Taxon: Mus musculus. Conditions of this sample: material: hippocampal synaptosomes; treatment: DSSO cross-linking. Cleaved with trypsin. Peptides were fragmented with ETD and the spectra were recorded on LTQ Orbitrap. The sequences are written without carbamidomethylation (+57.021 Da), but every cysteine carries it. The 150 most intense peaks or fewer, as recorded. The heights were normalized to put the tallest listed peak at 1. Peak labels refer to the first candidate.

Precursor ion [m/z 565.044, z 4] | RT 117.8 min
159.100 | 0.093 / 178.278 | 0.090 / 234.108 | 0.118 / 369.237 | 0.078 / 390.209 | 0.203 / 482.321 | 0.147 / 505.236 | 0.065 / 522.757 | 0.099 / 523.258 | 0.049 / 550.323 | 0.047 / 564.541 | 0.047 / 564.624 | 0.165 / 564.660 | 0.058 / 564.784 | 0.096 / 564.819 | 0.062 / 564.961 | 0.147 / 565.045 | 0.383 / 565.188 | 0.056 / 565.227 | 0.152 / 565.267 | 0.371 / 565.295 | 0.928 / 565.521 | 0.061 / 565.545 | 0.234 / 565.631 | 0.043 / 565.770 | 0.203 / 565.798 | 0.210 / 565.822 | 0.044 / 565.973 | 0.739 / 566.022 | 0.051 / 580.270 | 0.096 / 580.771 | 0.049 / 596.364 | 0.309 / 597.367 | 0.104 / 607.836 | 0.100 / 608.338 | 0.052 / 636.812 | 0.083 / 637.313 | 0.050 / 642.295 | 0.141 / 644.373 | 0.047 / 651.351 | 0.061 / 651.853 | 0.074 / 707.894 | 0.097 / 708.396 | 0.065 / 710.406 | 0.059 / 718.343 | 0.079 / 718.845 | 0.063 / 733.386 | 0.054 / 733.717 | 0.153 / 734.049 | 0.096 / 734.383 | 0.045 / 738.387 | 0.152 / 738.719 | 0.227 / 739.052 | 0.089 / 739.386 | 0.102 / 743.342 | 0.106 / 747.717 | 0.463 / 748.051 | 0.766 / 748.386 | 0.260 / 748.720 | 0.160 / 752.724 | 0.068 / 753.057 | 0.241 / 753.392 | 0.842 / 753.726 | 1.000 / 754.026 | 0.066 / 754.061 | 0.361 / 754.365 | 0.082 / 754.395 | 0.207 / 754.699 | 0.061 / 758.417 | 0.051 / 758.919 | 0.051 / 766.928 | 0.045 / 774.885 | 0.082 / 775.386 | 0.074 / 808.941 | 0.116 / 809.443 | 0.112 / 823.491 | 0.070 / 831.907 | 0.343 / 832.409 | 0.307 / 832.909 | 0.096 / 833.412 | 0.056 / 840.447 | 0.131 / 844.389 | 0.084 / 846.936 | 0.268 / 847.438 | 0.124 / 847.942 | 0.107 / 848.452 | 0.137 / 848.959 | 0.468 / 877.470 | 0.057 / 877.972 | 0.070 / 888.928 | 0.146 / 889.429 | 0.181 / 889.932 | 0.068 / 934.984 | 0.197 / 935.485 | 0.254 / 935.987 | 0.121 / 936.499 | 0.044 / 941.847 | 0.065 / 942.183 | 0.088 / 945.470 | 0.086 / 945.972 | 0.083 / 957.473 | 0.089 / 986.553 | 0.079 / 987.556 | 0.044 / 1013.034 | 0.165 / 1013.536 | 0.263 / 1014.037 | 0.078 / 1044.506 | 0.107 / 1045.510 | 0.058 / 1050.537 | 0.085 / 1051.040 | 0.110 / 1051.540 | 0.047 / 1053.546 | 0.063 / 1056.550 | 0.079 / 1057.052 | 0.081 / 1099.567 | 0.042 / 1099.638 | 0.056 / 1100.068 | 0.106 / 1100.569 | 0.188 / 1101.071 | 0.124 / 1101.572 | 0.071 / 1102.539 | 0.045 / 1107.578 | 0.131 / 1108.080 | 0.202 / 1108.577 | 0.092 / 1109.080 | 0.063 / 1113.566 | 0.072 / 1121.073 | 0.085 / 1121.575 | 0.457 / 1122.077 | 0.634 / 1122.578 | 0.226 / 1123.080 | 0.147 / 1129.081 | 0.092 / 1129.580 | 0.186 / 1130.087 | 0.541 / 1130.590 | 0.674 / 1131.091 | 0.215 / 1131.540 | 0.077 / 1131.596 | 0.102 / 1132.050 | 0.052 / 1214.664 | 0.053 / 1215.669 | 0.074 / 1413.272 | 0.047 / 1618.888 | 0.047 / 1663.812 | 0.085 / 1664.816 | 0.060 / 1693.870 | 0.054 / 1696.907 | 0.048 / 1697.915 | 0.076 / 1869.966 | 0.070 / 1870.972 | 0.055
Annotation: 159.100 -> z1; 234.108 -> c2; 369.237 -> z3; 390.209 -> c3; 482.321 -> z4; 505.236 -> c4; 522.757 -> c9(2+); 523.258 -> c9(2+) isotope; 550.323 -> z9(2+); 565.045 -> prec(4+); 580.270 -> c10(2+); 580.771 -> c10(2+) isotope; 596.364 -> z5; 597.367 -> z5 isotope; 607.836 -> z10(2+); 608.338 -> z10(2+) isotope; 636.812 -> c11(2+); 637.313 -> c11(2+) isotope; 642.295 -> c5; 651.351 -> z11(2+); 651.853 -> z11(2+) isotope; 707.894 -> z12(2+); 708.396 -> z12(2+) isotope; 710.406 -> z6; 718.343 -> c12(2+); 718.845 -> c12(2+) isotope; 753.057 -> prec(3+); 758.417 -> z13(2+); 758.919 -> z13(2+) isotope; 774.885 -> c13(2+); 775.386 -> c13(2+) isotope; 808.941 -> z14(2+); 809.443 -> z14(2+) isotope; 823.491 -> z7; 831.907 -> c14(2+); 832.409 -> c14(2+) isotope; 832.909 -> c14(2+) 2nd isotope; 833.412 -> c14(2+) 3rd isotope; 844.389 -> c7; 877.470 -> z15(2+); 877.972 -> z15(2+) isotope; 888.928 -> c15(2+); 889.429 -> c15(2+) isotope; 889.932 -> c15(2+) 2nd isotope; 934.984 -> z16(2+); 935.485 -> z16(2+) isotope; 935.987 -> z16(2+) 2nd isotope; 945.470 -> c16(2+); 945.972 -> c16(2+) isotope; 957.473 -> c8; 986.553 -> z8; 987.556 -> z8+H; 1013.034 -> z17(2+); 1013.536 -> z17(2+) isotope; 1014.037 -> z17(2+) 2nd isotope; 1044.506 -> c9; 1045.510 -> c9 isotope; 1050.537 -> c18(2+); 1051.040 -> c18(2+) isotope; 1051.540 -> c18(2+) 2nd isotope; 1056.550 -> z18(2+); 1057.052 -> z18(2+) isotope; 1099.638 -> z9; 1129.081 -> prec(2+); 1129.580 -> prec(2+) isotope; 1214.664 -> z10; 1215.669 -> z10+H; 1869.966 -> z16+H; 1870.972 -> z16+H isotope
Proposed sequence: ESRDHTTLSDIYLNNIIPR
Confidence in the match: 99%
Chemical formula: C97H157N29O33; Theoretical neutral mass: 2256.1499 Da; Bonds covered: 17 of 18; Protein match: SLIT-ROBO Rho GTPase-activating protein 2 (Srgap2, Q91Z67); Observed mass: 2256.147 Da; Order not fixed by the main ion series: I17-P18